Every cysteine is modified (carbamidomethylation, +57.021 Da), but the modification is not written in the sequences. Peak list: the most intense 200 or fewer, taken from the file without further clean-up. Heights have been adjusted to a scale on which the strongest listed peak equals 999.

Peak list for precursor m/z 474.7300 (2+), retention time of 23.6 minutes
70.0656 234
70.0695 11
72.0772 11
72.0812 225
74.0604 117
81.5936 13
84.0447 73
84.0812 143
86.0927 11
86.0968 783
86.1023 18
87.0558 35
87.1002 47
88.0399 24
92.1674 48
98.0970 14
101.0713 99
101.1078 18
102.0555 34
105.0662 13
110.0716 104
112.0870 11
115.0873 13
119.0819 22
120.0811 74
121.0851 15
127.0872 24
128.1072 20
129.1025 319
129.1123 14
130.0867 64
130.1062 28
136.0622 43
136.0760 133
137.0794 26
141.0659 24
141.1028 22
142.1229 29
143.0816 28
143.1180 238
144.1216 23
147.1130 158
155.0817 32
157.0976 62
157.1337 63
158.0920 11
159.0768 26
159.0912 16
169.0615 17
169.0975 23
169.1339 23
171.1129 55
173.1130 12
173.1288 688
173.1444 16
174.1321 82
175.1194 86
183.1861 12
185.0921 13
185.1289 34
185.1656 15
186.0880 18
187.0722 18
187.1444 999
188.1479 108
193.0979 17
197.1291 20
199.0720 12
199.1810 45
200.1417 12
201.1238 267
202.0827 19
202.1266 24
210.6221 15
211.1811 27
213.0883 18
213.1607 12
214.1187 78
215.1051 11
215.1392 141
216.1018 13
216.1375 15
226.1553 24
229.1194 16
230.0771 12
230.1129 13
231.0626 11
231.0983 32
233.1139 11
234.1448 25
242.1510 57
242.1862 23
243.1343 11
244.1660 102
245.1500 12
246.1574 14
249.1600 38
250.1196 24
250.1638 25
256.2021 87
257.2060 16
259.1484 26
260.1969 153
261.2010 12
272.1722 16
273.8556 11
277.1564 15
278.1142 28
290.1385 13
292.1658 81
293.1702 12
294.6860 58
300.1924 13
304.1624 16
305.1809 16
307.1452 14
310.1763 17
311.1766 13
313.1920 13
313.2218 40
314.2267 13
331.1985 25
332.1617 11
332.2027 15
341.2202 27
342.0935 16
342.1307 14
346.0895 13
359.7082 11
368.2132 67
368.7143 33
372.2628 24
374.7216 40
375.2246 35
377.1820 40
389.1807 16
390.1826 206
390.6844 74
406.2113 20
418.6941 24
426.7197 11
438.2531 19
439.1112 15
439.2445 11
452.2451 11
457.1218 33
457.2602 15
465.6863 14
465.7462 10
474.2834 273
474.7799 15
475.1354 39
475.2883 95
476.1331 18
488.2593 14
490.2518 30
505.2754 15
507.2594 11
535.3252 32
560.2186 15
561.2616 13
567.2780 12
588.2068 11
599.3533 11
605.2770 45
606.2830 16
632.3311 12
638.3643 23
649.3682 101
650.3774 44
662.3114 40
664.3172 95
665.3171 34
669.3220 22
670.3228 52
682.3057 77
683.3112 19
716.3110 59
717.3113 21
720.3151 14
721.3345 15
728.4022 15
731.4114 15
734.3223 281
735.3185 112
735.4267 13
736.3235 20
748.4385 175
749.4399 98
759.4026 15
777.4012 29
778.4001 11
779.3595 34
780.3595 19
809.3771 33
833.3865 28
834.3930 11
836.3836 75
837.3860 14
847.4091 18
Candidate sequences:
1) TIEDDDLK, probability 99%
Modified residues: none
Chemical formula: C39H65N9O18
Monoisotopic mass: 947.4448 Da
Error: +0.7 ppm
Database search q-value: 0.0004
Protein match: Protein phosphatase 1H (Ppm1h, Q3UYC0)
Protein positions: 361-368
Species: Mus musculus
Measured neutral mass: 947.445 Da
Order not shown by the fragments: none
Marked peaks: a1 74.06; imm E-H2O 84.04; imm K-NH3 84.08; imm L/I 86.10; imm L/I+i 87.10; imm D 88.04; imm K 101.11; imm E 102.06; y1-H2O 129.10; y1-NH3 130.09; y1-H2O+i 130.11; y1 147.11; a2 187.14; a2+i 188.15; b2-H2O 197.13; b2 215.14; y2-H2O 242.19; y2 260.20; y2+i 261.20; internal-DDD 346.09; y4 490.25; y5 605.28; y5+i 606.28; y6-H2O 716.31; y6-H2O+i 717.31; y6 734.32; y7 847.41
Another precursor seems to contribute: SIVNYKPK (2+), giving b2 201.12; y2 244.17; b3 300.19; y3 372.26; y4 535.33; y5 649.37; y6 748.44

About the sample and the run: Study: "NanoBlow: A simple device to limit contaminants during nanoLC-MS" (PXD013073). Species of origin: Mus musculus. Sample conditions: material: brain tryptic digest; dose: 100 ng peptide injected. The proteins had been digested by trypsin. Fragmentation by HCD; spectra measured on Q Exactive.